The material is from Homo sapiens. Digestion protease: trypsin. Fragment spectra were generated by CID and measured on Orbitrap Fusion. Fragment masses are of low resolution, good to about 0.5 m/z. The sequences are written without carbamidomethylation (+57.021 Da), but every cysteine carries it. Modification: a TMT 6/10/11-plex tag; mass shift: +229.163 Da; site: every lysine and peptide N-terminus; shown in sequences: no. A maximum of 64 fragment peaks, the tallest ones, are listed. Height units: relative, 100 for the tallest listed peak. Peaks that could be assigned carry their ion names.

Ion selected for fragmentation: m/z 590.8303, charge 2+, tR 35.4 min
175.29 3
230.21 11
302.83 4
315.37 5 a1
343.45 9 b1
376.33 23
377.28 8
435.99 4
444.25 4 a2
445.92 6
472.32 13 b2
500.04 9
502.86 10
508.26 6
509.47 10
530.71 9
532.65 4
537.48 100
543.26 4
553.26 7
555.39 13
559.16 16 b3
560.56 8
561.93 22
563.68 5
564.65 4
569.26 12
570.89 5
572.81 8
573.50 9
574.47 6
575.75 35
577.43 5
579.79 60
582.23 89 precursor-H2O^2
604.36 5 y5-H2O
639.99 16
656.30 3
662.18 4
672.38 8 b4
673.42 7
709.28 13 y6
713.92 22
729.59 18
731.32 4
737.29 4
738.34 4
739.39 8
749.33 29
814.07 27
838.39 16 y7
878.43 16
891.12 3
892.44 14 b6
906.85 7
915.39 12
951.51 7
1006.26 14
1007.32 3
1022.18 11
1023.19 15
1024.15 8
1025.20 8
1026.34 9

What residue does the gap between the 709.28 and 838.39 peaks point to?
Gap of 129.11 observed, consistent with residue mass 129.04 for glutamate (E).

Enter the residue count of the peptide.
The peptide is 8 residues long.

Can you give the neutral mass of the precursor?
In daltons, 1179.646, from (m/z − 1.00728) × 2.

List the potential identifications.
IESLGYNR
Certainty: 99%
Also possible: none